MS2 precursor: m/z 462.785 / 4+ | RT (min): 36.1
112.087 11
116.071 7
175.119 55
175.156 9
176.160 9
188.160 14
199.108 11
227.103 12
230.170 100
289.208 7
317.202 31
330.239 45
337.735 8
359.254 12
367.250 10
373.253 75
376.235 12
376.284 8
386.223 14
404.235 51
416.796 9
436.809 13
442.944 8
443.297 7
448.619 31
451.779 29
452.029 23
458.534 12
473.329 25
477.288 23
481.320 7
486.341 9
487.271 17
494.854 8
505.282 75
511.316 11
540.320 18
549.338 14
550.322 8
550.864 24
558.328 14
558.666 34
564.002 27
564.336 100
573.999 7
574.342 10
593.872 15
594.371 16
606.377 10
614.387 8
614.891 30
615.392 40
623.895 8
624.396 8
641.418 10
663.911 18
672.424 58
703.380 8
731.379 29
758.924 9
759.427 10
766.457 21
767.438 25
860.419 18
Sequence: (tmt)-SSTPEEVK(tmt)K(tmt)R
Probability correct: 99%
Lower-ranked matches: nothing close
Formula: C72[13C]12H145N18[15N]3O24
Calculated monoisotopic mass: 1847.1085 Da
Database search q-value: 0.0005
Source protein: Cofilin-1 (Cfl1, P18760)
Location: 23-32
Organism: Mus musculus
Measured neutral mass: 1847.111 Da
Peak identities:
- cleaved tag, 230.170
- b(3), 505.282
- y(5)^3, 373.253
- y(7)^2, 672.424
- y(1), 175.119
- b(2), 404.235
- y(4)^3, 330.239
- y(6)-H2O^2 iso1, 615.392
- y(7)^3, 448.619
- b(1), 317.202
- y(6)-H2O^2, 614.891
- b(5), 731.379
- y(5)-NH3^2, 550.864
- a(3), 477.288
- y(9)^2, 766.457
- y(7)-NH3^2, 663.911
- b(6), 860.419
- b(3)-H2O, 487.271
- b(2)-H2O, 386.223
- y(3)-NH3^2, 436.809
- int(PE), 227.103
- y(9)^3, 511.316
- immonium R-NH3, 112.087
- int(TP), 199.108
- y(4)-NH3^2, 486.341
- a(5), 703.380
- y(6)^2 iso1, 624.396
- y(6)^2, 623.895
- y(4)^2, 494.854
- a(1), 289.208

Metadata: Taxonomy: Mus musculus. FACS-sorted Lin- Sca1- Kit+ cells; RIPA lysis, methanol-chloroform precipitation, TCEP/iodoacetamide, trypsin; TMT 6-plex labelling, offline C18 reversed-phase fractionation into 10 pools; nanoLC C18, Q Exactive Plus, top-20 DDA HCD. The sample: material: bone marrow myeloid progenitor cells (Lineage- Sca1- Kit+); genotypes mixed: control (Elp3 floxed) and Elp3-deficient (Elp3 floxed vav-iCre), 3 each. Cleaved with trypsin.